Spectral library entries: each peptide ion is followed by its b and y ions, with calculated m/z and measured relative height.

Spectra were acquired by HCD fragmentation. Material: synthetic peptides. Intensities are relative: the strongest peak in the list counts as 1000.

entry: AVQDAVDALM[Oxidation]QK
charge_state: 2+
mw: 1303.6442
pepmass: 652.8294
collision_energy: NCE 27
mz: [1134.546, 1006.487, 891.460, 883.452, 820.423, 770.368, 721.355, 699.331, 617.311, 606.328, 584.304, 567.777, 535.291, 485.235, 422.207, 414.198, 410.715, 299.171, 275.171, 171.113, 147.113]
relInt: [220, 660, 340, 20, 610, 30, 1000, 40, 50, 340, 110, 560, 240, 350, 390, 300, 30, 280, 110, 390, 50]
annotation: ["y(10)", "y(9)", "y(8)", "b(9)", "y(7)", "b(8)", "y(6)", "b(7)", "y(11) 2+", "y(5)", "b(6)", "y(10) 2+", "y(4)", "b(5)", "y(3)", "b(4)", "y(7) 2+", "b(3)", "y(2)", "b(2)", "y(1)"]

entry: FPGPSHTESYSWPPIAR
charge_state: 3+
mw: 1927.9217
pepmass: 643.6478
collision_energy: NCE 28
mz: [1376.591, 1190.511, 1103.479, 1076.552, 989.520, 940.416, 891.434, 853.384, 842.908, 842.394, 826.457, 814.397, 739.425, 623.294, 595.759, 553.346, 552.243, 470.712, 456.293, 427.196, 370.216, 277.176, 245.128, 228.650, 175.119]
relInt: [70, 140, 60, 40, 10, 50, 50, 30, 60, 20, 130, 10, 110, 20, 80, 1000, 20, 50, 240, 30, 20, 410, 20, 30, 40]
annotation: ["b(12)", "b(11)", "b(10)", "y(9)", "y(8)", "b(9)", "y(16) 2+", "b(8)", "y(15) 2+", "b(15) 2+", "y(7)", "y(14) 2+", "y(6)", "b(6)", "b(11) 2+", "y(5)", "b(10) 2+", "b(9) 2+", "y(4)", "b(8) 2+", "y(6) 2+", "y(5) 2+", "b(2)", "y(4) 2+", "y(1)"]

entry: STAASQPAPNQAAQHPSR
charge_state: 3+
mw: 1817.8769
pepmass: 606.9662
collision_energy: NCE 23
mz: [1105.550, 815.906, 780.387, 744.869, 701.353, 637.323, 588.797, 553.279, 546.252, 418.193, 359.204, 331.161, 260.124, 189.087]
relInt: [10, 120, 90, 200, 60, 1000, 30, 110, 80, 40, 20, 80, 50, 40]
annotation: ["y(10)", "y(16) 2+", "y(15) 2+", "y(14) 2+", "y(13) 2+", "y(12) 2+", "y(11) 2+", "y(10) 2+", "b(6)", "b(5)", "y(3)", "b(4)", "b(3)", "b(2)"]

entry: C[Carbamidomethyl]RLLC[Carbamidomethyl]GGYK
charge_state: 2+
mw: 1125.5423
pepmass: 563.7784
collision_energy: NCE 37
mz: [980.444, 817.381, 810.418, 760.359, 703.338, 697.334, 584.250, 543.307, 430.223, 424.219, 380.683, 367.198, 317.139, 310.176, 147.113]
relInt: [220, 1000, 110, 100, 90, 80, 160, 250, 100, 130, 40, 100, 110, 250, 740]
annotation: ["b(8)", "b(7)", "y(7)", "b(6)", "b(5)", "y(6)", "y(5)", "b(4)", "b(3)", "y(4)", "b(6) 2+", "y(3)", "b(2)", "y(2)", "y(1)"]

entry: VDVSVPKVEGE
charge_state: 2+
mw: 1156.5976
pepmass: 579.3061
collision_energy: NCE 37
mz: [1058.536, 943.509, 844.441, 757.409, 725.419, 658.341, 561.288, 433.193, 401.203, 334.124, 329.674, 314.171, 215.103, 205.082, 148.060]
relInt: [40, 40, 100, 90, 20, 1000, 80, 60, 70, 20, 20, 60, 400, 70, 70]
annotation: ["y(10)", "y(9)", "y(8)", "y(7)", "b(7)", "y(6)", "y(5)", "y(4)", "b(4)", "y(3)", "y(6) 2+", "b(3)", "b(2)", "y(2)", "y(1)"]

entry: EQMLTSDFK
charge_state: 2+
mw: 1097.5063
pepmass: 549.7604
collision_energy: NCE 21
mz: [841.412, 710.372, 597.288, 502.233, 496.240, 485.239, 421.210, 409.208, 389.149, 294.181, 258.108, 147.113]
relInt: [540, 450, 1000, 10, 390, 70, 120, 70, 50, 140, 190, 40]
annotation: ["y(7)", "y(6)", "y(5)", "b(4)", "y(4)", "y(8) 2+", "y(7) 2+", "y(3)", "b(3)", "y(2)", "b(2)", "y(1)"]